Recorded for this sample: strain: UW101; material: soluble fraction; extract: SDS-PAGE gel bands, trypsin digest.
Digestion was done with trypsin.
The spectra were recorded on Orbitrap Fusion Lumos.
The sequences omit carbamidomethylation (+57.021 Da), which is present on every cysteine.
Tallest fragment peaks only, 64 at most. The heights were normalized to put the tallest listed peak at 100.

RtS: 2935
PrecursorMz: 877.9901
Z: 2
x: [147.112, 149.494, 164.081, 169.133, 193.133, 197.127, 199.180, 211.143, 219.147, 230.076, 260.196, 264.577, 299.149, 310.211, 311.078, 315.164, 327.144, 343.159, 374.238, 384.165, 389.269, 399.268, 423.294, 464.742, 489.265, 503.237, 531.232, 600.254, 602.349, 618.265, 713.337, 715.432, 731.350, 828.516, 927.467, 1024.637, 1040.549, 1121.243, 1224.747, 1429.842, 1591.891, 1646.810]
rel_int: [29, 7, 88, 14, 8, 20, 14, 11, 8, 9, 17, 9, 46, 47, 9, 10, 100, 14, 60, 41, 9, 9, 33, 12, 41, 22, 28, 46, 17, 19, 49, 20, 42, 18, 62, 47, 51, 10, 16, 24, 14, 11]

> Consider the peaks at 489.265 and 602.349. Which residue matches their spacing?
That is a gap of 113.084, so it matches leucine or isoleucine (L/I) (residue mass 113.084).

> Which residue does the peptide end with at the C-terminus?
Residue: lysine (K).

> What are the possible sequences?
(+26)-HYGFSLPVILIDGGLK
ID confidence: 90%

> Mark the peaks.
| m/z | ion |
|---|---|
| 147.112 | y1+ |
| 164.081 | b1+ |
| 169.133 | PV-CO internal |
| 197.127 | PV internal |
| 211.143 | LP internal |
| 230.076 | DGG internal |
| 260.196 | y2+ |
| 299.149 | a2+ |
| 310.211 | LPV internal |
| 327.144 | b2+ |
| 343.159 | IDGG internal |
| 374.238 | y4+ |
| 384.165 | b3+ |
| 423.294 | LPVI internal |
| 489.265 | y5+ |
| 503.237 | a4+ |
| 531.232 | b4+ |
| 600.254 | b5-H2O+ |
| 602.349 | y6+ |
| 618.265 | b5+ |
| 713.337 | b6-H2O+ |
| 715.432 | y7+ |
| 731.350 | b6+ |
| 828.516 | y8+ |
| 927.467 | b8+ |
| 1024.637 | y10+ |
| 1040.549 | b9+ |
| 1224.747 | y12+ |
| 1591.891 | y15+ |

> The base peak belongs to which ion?
m/z: 327.144 | Ion: b2+ | Description: the first 2 residues (HY), charge 1+

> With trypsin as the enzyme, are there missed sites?
No, none.

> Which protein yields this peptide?
ATP synthase subunit a (atpB, A5FL30), residues 89 to 104.

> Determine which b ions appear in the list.
b1, b2, b3, b4, b5, b6, b8 and b9.